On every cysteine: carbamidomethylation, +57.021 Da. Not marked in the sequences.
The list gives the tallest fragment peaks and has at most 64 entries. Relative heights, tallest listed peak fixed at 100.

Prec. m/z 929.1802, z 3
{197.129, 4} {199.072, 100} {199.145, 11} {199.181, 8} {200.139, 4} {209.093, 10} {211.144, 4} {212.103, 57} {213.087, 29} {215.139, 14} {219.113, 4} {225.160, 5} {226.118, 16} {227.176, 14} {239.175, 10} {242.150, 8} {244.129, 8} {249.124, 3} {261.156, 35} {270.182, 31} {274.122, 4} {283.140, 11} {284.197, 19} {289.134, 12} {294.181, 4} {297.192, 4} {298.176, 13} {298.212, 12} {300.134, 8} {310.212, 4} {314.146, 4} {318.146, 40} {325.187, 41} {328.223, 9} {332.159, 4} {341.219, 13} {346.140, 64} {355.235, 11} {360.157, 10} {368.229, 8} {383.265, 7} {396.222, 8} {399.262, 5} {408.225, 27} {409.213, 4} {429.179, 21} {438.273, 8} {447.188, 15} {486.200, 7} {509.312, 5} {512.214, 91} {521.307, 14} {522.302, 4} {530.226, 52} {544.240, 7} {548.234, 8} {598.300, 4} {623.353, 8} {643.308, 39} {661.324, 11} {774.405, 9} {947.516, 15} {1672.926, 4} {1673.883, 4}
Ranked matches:
1. [+26.0157]-DGFTTLLAVVAPNLLCKPNTILFNK [40%]
2. something unlisted [60%]
Observed mass: 2784.519 Da
Interpreted peaks:
197.129 int TL-H2O
199.072 b(2)
199.145 int VV
199.181 int LL-CO
212.103 int PN
215.139 int TL
227.176 int LL
244.129 y(2)-NH3
249.124 int FT
261.156 y(2)
270.182 int AVV
274.122 int LC
283.140 int APN
284.197 int LAV
289.134 int CK
298.212 int LLA
310.212 int TLL-H2O
318.146 a(3)
325.187 int PNL
328.223 int TLL
341.219 int NLL
346.140 b(3)
383.265 int LAVV
396.222 int APNL
399.262 int TLLA
408.225 y(3)
429.179 b(4)-H2O
438.273 int PNLL
447.188 b(4)
521.307 y(4)
530.226 b(5)-H2O
548.234 b(5)
598.300 int PNLLC
643.308 b(6)-H2O
661.324 b(6)
774.405 b(7)

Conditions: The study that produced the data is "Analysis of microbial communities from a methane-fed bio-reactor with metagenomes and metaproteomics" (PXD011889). Conditions of this sample: organism: bioreactor microbial community (Methylocystis, Pseudoxanthomonas, Meiothermus); treatment: methane with selenate as electron acceptor. Protease: trypsin. Fragmentation by HCD; spectra measured on Q Exactive Plus.